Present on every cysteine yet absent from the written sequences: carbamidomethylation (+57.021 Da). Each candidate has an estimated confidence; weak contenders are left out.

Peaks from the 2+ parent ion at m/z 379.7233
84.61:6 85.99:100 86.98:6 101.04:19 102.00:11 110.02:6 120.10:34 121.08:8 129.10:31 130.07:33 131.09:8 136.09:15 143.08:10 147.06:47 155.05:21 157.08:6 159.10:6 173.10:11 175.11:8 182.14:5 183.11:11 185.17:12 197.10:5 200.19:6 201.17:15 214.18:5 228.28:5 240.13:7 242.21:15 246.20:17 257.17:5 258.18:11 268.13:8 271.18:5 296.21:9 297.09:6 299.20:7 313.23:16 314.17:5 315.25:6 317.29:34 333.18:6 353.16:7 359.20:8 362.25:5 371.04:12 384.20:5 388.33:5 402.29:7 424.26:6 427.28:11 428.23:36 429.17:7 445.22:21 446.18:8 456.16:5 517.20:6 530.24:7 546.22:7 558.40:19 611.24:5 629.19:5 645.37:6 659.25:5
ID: EALQAVK (prob. 50%); alternatively EAIQAVK (prob. 50%)
Mass alone cannot separate the I and L versions.
Neutral mass: 757.432 Da
Peak assignments, taking the likeliest candidate: 85.99 imm. L/I, 129.10 y1-H2O+, 130.07 y1-NH3+, 147.06 y1+, 173.10 a2+, 183.11 b2-H2O+, 201.17 b2+, 228.28 y2-H2O+, 246.20 y2+, 296.21 b3-H2O+, 299.20 y3-H2O+, 317.29 y3+, 371.04 prec-H2O++, 424.26 b4-H2O+, 445.22 y4+, 446.18 y4+ iso1, 558.40 y5+

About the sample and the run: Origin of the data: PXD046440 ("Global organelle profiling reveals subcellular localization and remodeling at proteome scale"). Species in the dataset: Homo sapiens and Human coronavirus OC43. Conditions of this sample: strain: HEK293; material: cells. For digestion, trypsin was used. The fragmentation method was HCD, and the measurements were made on Orbitrap Fusion Lumos. Fragment tolerance: 0.5 m/z.